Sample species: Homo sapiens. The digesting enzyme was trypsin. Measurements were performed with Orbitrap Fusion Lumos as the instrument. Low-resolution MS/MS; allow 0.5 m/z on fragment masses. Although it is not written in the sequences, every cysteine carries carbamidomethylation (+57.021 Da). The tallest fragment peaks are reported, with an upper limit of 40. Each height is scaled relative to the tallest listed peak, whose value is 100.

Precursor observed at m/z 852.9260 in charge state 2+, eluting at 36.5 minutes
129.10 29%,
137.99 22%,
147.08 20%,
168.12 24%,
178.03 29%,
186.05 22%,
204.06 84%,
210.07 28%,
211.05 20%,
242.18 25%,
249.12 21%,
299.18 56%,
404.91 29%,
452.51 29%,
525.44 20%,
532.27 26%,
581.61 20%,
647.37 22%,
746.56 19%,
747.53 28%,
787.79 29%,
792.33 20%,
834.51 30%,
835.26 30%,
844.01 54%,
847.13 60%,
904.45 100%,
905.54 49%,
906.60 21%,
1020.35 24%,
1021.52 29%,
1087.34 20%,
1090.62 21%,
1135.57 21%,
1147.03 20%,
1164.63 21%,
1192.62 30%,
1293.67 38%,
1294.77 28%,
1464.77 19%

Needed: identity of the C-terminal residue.
Arginine, R.

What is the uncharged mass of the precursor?
Applying (m/z − 1.00728) × 2 yields 1703.837 Da.

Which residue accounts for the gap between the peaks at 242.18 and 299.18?
Gap 57.00: glycine (G), residue mass 57.02.

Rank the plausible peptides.
IQGLTGNVQFDHYGR
Est. probability: 0.99
Other candidates: none in contention

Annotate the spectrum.
- y4, 532.27
- y5, 647.37
- y8, 1021.52
- y9, 1135.57
- y10, 1192.62
- y11, 1293.67
- b2, 242.18
- b3, 299.18
- y7-H2O, 904.45
- prec-H2O²⁺, 844.01
- y7-H2O iso1, 905.54
- y11 iso1, 1294.77

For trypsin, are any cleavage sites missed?
Zero.

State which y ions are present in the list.
y4, y5, y8, y9, y10 and y11.